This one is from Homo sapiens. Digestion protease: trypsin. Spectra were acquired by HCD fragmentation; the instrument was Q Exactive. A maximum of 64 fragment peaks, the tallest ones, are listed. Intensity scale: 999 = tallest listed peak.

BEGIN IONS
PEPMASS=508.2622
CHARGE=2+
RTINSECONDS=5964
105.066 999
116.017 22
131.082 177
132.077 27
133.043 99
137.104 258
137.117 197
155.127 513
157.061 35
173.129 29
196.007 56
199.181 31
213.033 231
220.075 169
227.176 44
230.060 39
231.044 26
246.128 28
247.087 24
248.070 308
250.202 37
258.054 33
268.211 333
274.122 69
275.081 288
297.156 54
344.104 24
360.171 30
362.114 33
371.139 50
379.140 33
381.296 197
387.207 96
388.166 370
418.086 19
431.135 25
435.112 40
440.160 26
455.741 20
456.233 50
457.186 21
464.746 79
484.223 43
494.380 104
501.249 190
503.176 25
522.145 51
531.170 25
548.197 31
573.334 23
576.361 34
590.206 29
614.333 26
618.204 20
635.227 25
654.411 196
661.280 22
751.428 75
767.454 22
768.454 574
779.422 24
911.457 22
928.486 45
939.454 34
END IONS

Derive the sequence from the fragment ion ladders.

Neutral mass 1014.510 Da (precursor m/z 508.2622, 2+).

We read the y series from the C-terminus, starting from water plus a proton (19.018):
y1 155.127: +136.109 = K(+8.01)
y2 268.211: +113.084 = L/I
y3 381.296: +113.085 = L/I
y4 494.380: +113.084 = L/I
y5 654.411: +160.031 = C(+57.02)
y6 768.454: +114.043 = N
y7 928.486: +160.032 = C(+57.02)
Whole peptide (MH+) minus the last y ion: 87.03 = S

Series: b; read from: N-terminus; start: a proton (1.007):
b2 248.070: +247.063 = a gap, perhaps C(+57.02) + S
b3 362.114: +114.044 = N
b4 522.145: +160.031 = C(+57.02)
b5 635.227: +113.082 = L/I
From the final b ion to the whole peptide (MH+ minus water): 362.28 = an unread stretch

The peptide comes out as SC(cam)NC(cam)LLLK(+8), calculated mass 1014.508 Da. Telling L from I takes more than these masses.

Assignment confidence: high, 99%
Peak identities:
- 155.127: y1
- 268.211: y2
- 381.296: y3
- 494.380: y4
- 654.411: y5
- 768.454: y6
- 928.486: y7
- 464.746: y7++
- 248.070: b2
- 362.114: b3
- 522.145: b4
- 635.227: b5
- 137.117: y1-H2O
- 250.202: y2-H2O
- 751.428: y6-NH3
- 911.457: y7-NH3
- 456.233: y7-NH3++
- 230.060: b2-H2O
- 344.104: b3-H2O
- 618.204: b5-NH3
- 220.075: a2
- 199.181: int LL-CO
- 227.176: int LL
- 246.128: int C(cam)L-CO
- 247.087: int C(cam)N-CO
- 274.122: int C(cam)L
- 275.081: int C(cam)N
- 387.207: int C(cam)LL
- 388.166: int NC(cam)L
- 435.112: int C(cam)NC(cam)
- 501.249: int NC(cam)LL
- 548.197: int C(cam)NC(cam)L
- 133.043: imm C(cam)